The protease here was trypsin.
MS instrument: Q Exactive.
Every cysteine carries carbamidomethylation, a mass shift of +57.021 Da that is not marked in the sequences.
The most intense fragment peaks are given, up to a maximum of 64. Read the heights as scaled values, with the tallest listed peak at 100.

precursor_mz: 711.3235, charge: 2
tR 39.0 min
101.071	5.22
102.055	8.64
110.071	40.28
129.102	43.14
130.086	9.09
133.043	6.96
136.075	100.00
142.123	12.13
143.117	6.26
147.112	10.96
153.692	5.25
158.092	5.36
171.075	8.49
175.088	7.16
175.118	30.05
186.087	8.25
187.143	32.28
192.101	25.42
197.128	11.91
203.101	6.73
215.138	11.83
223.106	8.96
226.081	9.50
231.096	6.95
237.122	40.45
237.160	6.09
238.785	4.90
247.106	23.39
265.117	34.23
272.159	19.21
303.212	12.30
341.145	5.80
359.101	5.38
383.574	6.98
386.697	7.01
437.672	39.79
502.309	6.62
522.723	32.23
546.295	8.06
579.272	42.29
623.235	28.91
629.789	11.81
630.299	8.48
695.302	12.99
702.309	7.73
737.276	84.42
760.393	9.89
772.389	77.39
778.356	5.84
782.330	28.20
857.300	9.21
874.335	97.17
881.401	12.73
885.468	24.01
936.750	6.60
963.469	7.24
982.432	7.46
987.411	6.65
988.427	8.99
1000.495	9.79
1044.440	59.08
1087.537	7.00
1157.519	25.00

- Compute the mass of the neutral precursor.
  1420.632 Da, which is the difference m/z − 1.00728 multiplied by 2.

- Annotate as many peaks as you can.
  175.118 y1 +R | 623.235 y4 +CCQ | 737.276 y5 +N | 874.335 y6 +H | 437.672 y6(2+) | 987.411 y7 +L | 1044.440 y8 +G | 522.723 y8(2+) | 1157.519 y9 +L | 629.789 y10(2+) +T | 265.117 b2 +YT | 158.092 y1-NH3 | 247.106 b2-H2O | 237.122 a2 | 702.309 prec-H2O(2+) | 187.143 internal TL-CO | 197.128 internal TL-H2O | 215.138 internal TL | 272.159 internal TLG | 101.071 imm(Q) | 110.071 imm(H) | 133.043 imm(C(cam)) | 136.075 imm(Y)

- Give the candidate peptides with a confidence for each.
  #1 YTLGLHNCCQR (99%)

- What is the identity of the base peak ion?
  That's imm(Y) at m/z 136.075, in other words the immonium ion of tyrosine.

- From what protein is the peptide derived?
  APPL1 (MEDL_13480, A0A8S3QWJ6), residues 36 to 46 (not unique: other genes encoding it, 1).